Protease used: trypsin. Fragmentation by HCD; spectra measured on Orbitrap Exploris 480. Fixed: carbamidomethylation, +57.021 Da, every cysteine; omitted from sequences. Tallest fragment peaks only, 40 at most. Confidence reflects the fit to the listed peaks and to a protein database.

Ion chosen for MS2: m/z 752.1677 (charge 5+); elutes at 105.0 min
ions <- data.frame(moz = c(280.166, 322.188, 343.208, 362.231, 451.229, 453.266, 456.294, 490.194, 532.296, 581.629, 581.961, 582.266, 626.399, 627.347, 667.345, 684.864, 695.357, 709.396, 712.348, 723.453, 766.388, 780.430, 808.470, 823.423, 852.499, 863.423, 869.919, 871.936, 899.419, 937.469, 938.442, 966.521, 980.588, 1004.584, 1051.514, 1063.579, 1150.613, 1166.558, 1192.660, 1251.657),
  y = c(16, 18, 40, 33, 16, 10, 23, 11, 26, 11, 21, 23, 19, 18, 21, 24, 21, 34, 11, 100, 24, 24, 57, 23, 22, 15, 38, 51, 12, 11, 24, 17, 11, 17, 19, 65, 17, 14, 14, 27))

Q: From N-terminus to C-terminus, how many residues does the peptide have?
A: Its length is 33 residues.

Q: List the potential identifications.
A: IAHEMLQDIDKETVDFEPNYDGSEKEPGILPAR, probability 99%

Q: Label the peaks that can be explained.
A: 322.19 = b3, 343.21 = y3, 362.23 = y7 2+, 451.23 = b4, 456.29 = y4, 490.19 = int(PNYD), 581.63 = y16 3+, 581.96 = y16 3+ 13C, 582.27 = b5, 626.40 = y6, 627.35 = y12 2+, 684.86 = y13 2+, 695.36 = b6, 712.35 = b12 2+, 723.45 = y7, 766.39 = y14 2+, 823.42 = b7, 852.50 = y8, 863.42 = y16-NH3 2+, 869.92 = b15 2+, 871.94 = y16 2+, 938.44 = b8, 980.59 = y9, 1051.51 = b9, 1166.56 = b10
Likely interfering peptide: LRQPVDVPVTSPSVLTEVYR, 3+, precursor 752.42. Ions: 667.35 = y5, 709.40 = b6, 780.43 = y6, 808.47 = b7, 966.52 = y8, 1004.58 = b9, 1063.58 = y9, 1150.61 = y10, 1251.66 = y11